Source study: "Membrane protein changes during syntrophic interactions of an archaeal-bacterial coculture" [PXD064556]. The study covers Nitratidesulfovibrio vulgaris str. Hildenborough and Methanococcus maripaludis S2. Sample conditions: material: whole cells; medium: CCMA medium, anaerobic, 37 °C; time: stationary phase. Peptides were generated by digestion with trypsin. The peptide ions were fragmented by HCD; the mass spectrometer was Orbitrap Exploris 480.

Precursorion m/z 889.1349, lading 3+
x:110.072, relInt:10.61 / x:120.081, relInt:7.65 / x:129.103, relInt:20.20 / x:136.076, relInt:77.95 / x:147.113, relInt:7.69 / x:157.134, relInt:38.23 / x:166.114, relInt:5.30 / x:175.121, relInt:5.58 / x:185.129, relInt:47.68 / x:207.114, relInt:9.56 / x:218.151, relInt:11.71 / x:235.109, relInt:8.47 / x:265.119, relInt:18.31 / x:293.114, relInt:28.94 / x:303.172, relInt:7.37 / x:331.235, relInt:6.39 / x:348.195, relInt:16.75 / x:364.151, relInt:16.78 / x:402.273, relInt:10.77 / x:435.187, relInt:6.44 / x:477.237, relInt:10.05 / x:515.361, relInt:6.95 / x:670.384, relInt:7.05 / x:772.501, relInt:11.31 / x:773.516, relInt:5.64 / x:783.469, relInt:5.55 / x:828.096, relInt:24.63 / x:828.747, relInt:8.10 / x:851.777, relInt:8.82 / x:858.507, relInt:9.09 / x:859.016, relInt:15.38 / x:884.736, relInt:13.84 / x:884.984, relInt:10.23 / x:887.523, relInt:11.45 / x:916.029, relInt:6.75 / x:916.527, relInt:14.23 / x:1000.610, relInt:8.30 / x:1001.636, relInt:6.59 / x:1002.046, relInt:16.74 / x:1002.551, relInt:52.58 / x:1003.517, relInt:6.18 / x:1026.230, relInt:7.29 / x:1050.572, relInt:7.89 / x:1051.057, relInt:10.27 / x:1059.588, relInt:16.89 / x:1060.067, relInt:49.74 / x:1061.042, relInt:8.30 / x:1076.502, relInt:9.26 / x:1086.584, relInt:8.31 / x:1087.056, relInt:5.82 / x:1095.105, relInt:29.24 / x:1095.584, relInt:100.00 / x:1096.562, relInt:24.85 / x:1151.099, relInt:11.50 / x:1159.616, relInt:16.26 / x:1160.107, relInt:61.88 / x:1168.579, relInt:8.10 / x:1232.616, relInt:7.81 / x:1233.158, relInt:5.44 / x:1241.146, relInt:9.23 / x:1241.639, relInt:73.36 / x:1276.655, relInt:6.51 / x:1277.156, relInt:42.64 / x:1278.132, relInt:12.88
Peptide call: IAYEADGDDGRLFEILDEKLAIAK
Estimated confidence: confident
Modifications: none | Elemental formula: C119H189N29O40 | Theoretical neutral mass: 2664.3647 Da | Share of listed intensity explained: 39% | Bond coverage: 15 of 23
Matched peaks: 120.081: Imm-F | 129.103: y1-H2O | 136.076: Imm-Y | 147.113: y1 | 157.134: a2 | 185.129: b2 | 218.151: y2 | 331.235: y3 | 348.195: b3 | 364.151: internal AYE | 402.273: y4 | 435.187: internal AYEA | 477.237: b4 | 515.361: y5 | 772.501: y7 | 858.507: y15^2+ | 859.016: y15^2+ isotope | 887.523: y8 | 916.029: y16^2+ | 916.527: y16^2+ isotope | 1000.610: y9 | 1002.046: y18^2+ | 1050.572: y19-H2O^2+ | 1051.057: y19-NH3^2+ | 1086.584: y20-NH3^2+ | 1151.099: y21-NH3^2+ | 1159.616: y21^2+ | 1232.616: y22-NH3^2+ | 1241.146: y22^2+ | 1276.655: y23^2+